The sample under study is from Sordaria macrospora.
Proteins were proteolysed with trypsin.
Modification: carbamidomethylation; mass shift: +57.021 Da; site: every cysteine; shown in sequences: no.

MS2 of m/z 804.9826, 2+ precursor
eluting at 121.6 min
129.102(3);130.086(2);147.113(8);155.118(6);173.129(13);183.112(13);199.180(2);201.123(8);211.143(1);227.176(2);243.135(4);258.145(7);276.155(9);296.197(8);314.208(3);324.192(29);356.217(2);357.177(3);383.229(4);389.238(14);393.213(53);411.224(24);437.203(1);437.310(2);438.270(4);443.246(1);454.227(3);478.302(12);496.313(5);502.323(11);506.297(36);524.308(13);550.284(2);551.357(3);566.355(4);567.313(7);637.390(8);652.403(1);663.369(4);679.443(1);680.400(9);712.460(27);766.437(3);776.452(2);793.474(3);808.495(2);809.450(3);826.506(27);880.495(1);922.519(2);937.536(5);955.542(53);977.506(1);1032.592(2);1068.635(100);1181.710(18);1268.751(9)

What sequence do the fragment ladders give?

The precursor at m/z 804.9826, charge 2+, has a neutral mass of 1607.951 Da.

y series | from C-terminus | start H2O + H+ (19.018):
y1 147.113: +128.095 = K
y2 276.155: +129.042 = E
y3 389.238: +113.083 = L/I
y4 502.323: +113.085 = L/I
y6 712.460: +210.137 = a gap that may be L/I + P (this step gives no order)
y7 826.506: +114.046 = N
y8 955.542: +129.036 = E
y9 1068.635: +113.093 = L/I
y10 1181.710: +113.075 = L/I
y11 1268.751: +87.041 = S
Interval from the last y ion to the full peptide (MH+): 340.21 = a gap (residues unknown)

Partial sequence: {340.21}SLLEN{210.137}LLEK. L = Leu or Ile.

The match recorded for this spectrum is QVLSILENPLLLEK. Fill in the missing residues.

340.21: QVL, 340.211 by calculation
210.137: PL, 210.137 by calculation
Calculated mass 1607.950 Da; observed 1607.951 Da.

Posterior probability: 0.99
Peak assignments: y1 (147.113), y2 (276.155), y3 (389.238), y4 (502.323), y6 (712.460), y7 (826.506), y8 (955.542), y9 (1068.635), y10 (1181.710), y11 (1268.751), y1-H2O (129.102), y1-NH3 (130.086), y2-H2O (258.145), y7-H2O (808.495), y8-H2O (937.536), b3-NH3 (324.192), b4-NH3 (411.224), b5-NH3 (524.308), b6-NH3 (637.390), b7-NH3 (766.437), internal LS-CO (173.129), internal LS-H2O (183.112), internal IL-CO (199.180), internal LS (201.123), internal PL (211.143), internal IL (227.176), internal LE (243.135), internal LSI-H2O (296.197), internal LSI (314.208), internal ILE (356.217), internal LEN (357.177), internal PLLL (437.310), internal NPLL (438.270), internal SILE (443.246), internal LENP (454.227), internal PLLLE (566.355)